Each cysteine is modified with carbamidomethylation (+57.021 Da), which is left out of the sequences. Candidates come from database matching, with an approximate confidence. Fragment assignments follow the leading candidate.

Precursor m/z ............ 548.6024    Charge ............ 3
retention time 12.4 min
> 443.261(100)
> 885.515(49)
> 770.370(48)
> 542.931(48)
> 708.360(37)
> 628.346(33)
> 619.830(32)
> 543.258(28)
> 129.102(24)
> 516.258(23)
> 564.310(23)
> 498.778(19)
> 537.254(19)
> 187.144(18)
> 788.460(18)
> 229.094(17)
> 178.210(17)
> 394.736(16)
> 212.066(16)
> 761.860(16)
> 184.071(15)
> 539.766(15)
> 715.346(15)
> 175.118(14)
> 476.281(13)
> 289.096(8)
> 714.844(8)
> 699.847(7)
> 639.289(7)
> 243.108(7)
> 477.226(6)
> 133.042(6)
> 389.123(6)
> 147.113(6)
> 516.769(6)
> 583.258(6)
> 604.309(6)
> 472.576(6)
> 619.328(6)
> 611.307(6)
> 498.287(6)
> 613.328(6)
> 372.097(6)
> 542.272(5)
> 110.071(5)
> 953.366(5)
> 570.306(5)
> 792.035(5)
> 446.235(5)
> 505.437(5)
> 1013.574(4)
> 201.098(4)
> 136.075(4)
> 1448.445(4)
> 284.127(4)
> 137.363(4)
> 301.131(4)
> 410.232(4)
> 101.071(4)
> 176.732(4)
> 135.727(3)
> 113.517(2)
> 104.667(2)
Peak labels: {"101.071": "imm Q", "133.042": "imm C(cam)", "175.118": "y1", "201.098": "a2", "212.066": "b2-NH3", "229.094": "b2", "243.108": "internal QN", "289.096": "internal CQ", "372.097": "b3-NH3", "389.123": "b3", "394.736": "y7²⁺", "443.261": "y8²⁺", "472.576": "y12³⁺", "476.281": "y4", "498.287": "y9-H2O²⁺", "498.778": "y9-NH3²⁺", "542.931": "precursor-NH3³⁺", "543.258": "precursor-NH3³⁺+i", "564.310": "y10²⁺", "619.328": "y11-H2O²⁺", "619.830": "y11-NH3²⁺", "628.346": "y11²⁺", "699.847": "y12-NH3²⁺", "708.360": "y12²⁺", "788.460": "y7", "885.515": "y8", "1013.574": "y9"}
Plausible peptides:
1. NNCQNQPPSKSTIR, very strong
Monoisotopic mass: 1642.7846 Da
Mass error: +0.5 ppm
Explained intensity: 61%
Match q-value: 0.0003
Measured neutral mass: 1642.785 Da
Stretches of unproven order: P8-K10, S11-I13

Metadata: Tandem mass spectra were obtained on Orbitrap Fusion ETD by means of HCD fragmentation. Origin: chemical peptide synthesis.